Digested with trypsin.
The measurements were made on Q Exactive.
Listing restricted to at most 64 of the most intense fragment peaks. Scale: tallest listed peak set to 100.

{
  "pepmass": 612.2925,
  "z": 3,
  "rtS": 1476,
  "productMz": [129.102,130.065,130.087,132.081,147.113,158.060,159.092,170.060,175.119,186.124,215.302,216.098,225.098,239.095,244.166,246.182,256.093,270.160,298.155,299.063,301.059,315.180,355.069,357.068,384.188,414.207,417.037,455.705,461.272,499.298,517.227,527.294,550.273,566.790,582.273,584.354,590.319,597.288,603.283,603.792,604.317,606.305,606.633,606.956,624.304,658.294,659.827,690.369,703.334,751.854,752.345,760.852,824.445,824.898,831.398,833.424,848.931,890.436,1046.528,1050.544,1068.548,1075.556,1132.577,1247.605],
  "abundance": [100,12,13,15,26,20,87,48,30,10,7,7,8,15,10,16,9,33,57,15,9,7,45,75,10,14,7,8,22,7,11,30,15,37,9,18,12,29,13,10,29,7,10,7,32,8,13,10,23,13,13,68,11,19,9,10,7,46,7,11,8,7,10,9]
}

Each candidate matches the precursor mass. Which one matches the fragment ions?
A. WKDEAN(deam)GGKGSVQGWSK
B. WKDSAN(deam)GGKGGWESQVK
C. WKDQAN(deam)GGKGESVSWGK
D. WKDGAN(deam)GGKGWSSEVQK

The answer is WKDSAN(deam)GGKGGWESQVK, option B. Count of matched b and y ions: 5 for A, 16 for B, 6 for C and 6 for D.

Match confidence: confident
Peak annotations:
ion	m/z
y1 +K	147.113
y2 +V	246.182
y4 +SQ	461.272
y5 +E	590.319
y7 +GW	833.424
y8 +G	890.436
y10 +GK	1075.556
y11 +G	1132.577
y11²⁺	566.790
y12 +N(deam)	1247.605
y12²⁺	624.304
y13²⁺ +A	659.827
y14²⁺ +S	703.334
y15²⁺ +D	760.852
y16²⁺ +K	824.898
y16³⁺	550.273
b2 +WK	315.180
y1-H2O	129.102
y1-NH3	130.087
y15-H2O²⁺	751.854
y15-NH3²⁺	752.345
b2-NH3	298.155
GK internal	186.124
SQ internal	216.098
immonium W	159.092